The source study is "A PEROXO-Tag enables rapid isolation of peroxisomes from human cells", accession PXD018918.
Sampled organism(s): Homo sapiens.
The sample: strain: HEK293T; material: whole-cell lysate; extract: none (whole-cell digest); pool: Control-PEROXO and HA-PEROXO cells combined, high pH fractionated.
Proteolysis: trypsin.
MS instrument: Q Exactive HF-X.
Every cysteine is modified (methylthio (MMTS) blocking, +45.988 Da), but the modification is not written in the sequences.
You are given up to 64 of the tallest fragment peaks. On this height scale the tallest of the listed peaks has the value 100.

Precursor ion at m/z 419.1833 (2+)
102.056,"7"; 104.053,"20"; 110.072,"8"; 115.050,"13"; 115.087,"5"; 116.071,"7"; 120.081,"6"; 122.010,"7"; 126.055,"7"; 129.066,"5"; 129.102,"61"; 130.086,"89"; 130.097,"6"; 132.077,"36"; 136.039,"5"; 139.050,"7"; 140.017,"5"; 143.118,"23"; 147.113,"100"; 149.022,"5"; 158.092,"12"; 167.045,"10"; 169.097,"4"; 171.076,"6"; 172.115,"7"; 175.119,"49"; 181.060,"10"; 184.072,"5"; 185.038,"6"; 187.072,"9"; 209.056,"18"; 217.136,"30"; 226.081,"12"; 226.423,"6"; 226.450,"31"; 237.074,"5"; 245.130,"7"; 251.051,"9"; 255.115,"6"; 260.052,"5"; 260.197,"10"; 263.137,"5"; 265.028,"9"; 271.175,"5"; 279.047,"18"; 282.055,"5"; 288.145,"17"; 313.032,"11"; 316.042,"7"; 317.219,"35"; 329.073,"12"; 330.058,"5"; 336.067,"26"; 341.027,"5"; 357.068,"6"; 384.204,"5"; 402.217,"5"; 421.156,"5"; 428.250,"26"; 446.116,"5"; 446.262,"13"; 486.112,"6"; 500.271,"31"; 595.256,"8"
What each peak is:
147.113: y(1)
260.197: y(2)
317.219: y(3)
446.262: y(4)
595.256: y(5)
129.102: y(1)-H2O
130.086: y(1)-NH3
428.250: y(4)-H2O
226.081: b(2)-NH3
336.067: internal CEG
102.056: immonium E
Top candidate: NQCEGIK [99%]
Modifications: only the fixed ones | Calculated mass: 836.3521 Da | Explained intensity: 41% | Protein: Exportin-1 (XPO1, O14980) | Protein positions: 97-103 | Neutral mass: 836.352 Da